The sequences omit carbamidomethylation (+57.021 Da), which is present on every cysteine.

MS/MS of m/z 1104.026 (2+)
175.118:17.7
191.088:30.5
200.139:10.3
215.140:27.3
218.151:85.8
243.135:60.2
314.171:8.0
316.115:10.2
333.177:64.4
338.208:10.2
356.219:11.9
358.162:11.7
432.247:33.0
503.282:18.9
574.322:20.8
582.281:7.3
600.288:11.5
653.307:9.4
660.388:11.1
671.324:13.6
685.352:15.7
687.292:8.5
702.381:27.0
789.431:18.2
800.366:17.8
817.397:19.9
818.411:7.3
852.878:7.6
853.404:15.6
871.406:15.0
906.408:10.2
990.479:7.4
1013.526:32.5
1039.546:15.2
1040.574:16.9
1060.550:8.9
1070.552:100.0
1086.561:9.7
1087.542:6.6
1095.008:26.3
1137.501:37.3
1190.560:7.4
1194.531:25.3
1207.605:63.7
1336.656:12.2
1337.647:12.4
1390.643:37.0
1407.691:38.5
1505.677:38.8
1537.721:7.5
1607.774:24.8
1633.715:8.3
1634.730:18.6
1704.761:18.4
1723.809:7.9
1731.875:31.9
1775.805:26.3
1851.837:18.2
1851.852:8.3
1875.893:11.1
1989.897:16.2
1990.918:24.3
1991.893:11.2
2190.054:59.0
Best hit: ELIEDAEAEHGPVDQAAVDAK (confident, 99%)
Calculated monoisotopic mass: 2206.0390 Da
Matched intensity: 74%
Cleavages seen: 16 of 20
Taxon: Streptomyces rimosus
Observed mass: 2206.037 Da
Identified fragments: 200.14 -> y2-18 | 215.14 -> a2 | 218.15 -> y2 | 243.14 -> b2 | 316.12 -> int. EDA | 333.18 -> y3 | 338.21 -> b3-18 | 356.22 -> b3 | 358.16 -> int. IED | 432.25 -> y4 | 503.28 -> y5 | 574.32 -> y6 | 582.28 -> b5-18 | 600.29 -> b5 | 653.31 -> b6-18 | 671.32 -> b6 | 685.35 -> y7-17 | 702.38 -> y7 | 800.37 -> b7 | 817.40 -> y8 | 852.88 -> b16(2+) | 853.40 -> b8-18 | 871.41 -> b8 | 1013.53 -> y10 | 1070.55 -> y11 | 1095.01 -> precursor-18(2+) | 1137.50 -> b10 | 1194.53 -> b11 | 1207.61 -> y12 | 1336.66 -> y13 | 1390.64 -> b13 | 1407.69 -> y14 | 1505.68 -> b14 | 1607.77 -> y16 | 1633.72 -> b15 | 1704.76 -> b16 | 1775.81 -> b17 | 1851.84 -> y18 | 1989.90 -> b19

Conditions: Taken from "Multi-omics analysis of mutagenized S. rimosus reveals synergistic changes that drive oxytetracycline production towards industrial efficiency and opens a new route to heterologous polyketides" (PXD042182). Source species: Streptomyces rimosus subsp. rimosus. Experimental condition: material: cells. Proteins were subjected to digestion with trypsin. Run on Q Exactive HF. Fragment m/z values are singly charged equivalents where a charge could be assigned, and as recorded otherwise.